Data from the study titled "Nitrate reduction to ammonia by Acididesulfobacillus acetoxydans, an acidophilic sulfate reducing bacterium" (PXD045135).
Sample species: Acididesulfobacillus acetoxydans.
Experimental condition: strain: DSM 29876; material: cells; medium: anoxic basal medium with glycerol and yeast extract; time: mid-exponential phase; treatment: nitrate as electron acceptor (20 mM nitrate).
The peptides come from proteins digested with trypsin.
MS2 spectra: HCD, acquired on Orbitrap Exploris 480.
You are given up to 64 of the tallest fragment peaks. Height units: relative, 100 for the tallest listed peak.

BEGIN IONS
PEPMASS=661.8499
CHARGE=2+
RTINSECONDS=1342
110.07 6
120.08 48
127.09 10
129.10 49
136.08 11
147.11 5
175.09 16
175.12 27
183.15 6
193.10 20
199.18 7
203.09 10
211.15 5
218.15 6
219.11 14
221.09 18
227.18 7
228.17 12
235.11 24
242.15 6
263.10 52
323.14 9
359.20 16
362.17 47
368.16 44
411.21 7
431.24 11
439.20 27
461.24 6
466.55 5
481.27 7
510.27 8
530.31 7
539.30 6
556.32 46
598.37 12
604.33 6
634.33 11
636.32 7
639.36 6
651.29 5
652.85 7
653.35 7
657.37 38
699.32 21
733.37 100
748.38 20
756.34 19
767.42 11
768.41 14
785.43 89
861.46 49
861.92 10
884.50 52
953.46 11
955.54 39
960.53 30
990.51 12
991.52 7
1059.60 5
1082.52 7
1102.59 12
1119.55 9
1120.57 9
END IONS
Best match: GYFAVQTPQGVR [firm]
Intensity explained: 43% | Source protein: Flagella basal body rod protein (DEACI_0244, A0A8S0WHV4) | Species: Acididesulfobacillus acetoxydans | Order taken from the database: G1-Y2, P8-V11
Fragment annotation: {"120.08": "imm F", "136.08": "imm Y", "175.12": "y1+", "193.10": "a2+", "219.11": "int. FA", "221.09": "b2+", "368.16": "b3+", "411.21": "a4+", "439.20": "b4+", "539.30": "y5-NH3+", "556.32": "y5+", "639.36": "y6-H2O+", "652.85": "parent-H2O++", "653.35": "parent-H2O++ isotope", "657.37": "y6+", "767.42": "y7-H2O+", "768.41": "y7-NH3+", "785.43": "y7+", "884.50": "y8+", "955.54": "y9+"}